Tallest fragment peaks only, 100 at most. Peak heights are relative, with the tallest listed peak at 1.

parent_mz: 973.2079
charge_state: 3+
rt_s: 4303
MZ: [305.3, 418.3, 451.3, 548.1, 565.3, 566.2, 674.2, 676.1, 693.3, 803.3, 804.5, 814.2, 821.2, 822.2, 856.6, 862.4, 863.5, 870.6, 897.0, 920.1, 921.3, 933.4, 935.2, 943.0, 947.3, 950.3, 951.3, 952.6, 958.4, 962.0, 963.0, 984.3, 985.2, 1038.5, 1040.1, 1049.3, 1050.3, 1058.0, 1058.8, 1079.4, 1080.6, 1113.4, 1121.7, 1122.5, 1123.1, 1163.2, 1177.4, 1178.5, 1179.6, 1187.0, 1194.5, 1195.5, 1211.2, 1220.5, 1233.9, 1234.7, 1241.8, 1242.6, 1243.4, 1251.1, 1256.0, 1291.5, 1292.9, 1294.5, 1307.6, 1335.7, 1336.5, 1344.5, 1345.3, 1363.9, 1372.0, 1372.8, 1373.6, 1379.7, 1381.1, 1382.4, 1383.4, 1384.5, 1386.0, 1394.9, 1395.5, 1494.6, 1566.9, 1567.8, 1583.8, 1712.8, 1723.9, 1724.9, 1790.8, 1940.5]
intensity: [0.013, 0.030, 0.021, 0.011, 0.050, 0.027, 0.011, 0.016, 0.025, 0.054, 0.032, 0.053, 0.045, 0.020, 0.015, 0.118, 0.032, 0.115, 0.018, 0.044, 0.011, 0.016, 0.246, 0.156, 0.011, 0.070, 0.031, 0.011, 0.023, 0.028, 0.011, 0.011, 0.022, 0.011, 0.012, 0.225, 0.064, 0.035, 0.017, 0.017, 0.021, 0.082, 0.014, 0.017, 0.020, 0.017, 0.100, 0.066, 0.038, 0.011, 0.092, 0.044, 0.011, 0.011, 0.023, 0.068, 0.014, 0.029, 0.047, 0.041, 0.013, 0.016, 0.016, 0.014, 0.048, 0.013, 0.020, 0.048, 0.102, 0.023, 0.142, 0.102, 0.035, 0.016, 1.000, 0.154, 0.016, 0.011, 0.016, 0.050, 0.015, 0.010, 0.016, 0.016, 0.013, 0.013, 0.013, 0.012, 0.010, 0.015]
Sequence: [+304.2071]-LQQEFEDK[+304.2071]LEVEQQNK[+304.2071]
Probability: 0.99
PTMs: a TMTpro tag on the N-terminus, a TMTpro tag on K8 and a TMTpro tag on K16
Formula: C110[13C]21H212N26[15N]6O41
Explained intensity: 25%
Cleavages seen: 11 of 15
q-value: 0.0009
Precursor neutral mass: 2916.602 Da
Order not shown by the fragments: Q2-E4, F5-E6, V11-E12
Ion assignments: y1 (451.3), y2 (565.3), y3 (693.3), y4 (821.2), y8 (1291.5), y9 (1723.9), y9^2 (862.4), y10^2 (920.1), y12^2 (1058.0), b1 (418.3), b7 (1194.5), b9^2 (870.6), b10^2 (935.2), b15^2 (1233.9), b13^2 or y13-18^2 (1113.4), b7-17 or b14^2 (1177.4), y4 isotope (822.2), b7 isotope (1195.5), y9 isotope (1724.9)

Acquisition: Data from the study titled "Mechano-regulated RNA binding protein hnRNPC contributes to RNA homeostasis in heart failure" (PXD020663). The sample was sourced from Homo sapiens. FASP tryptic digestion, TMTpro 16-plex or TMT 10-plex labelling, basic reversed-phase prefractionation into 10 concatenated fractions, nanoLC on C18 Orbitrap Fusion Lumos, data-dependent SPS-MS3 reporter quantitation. Proteins were cut into peptides with trypsin. Spectra were acquired by CID fragmentation; the instrument was Orbitrap Fusion Lumos. Fragment masses are of low resolution, good to about 0.5 m/z.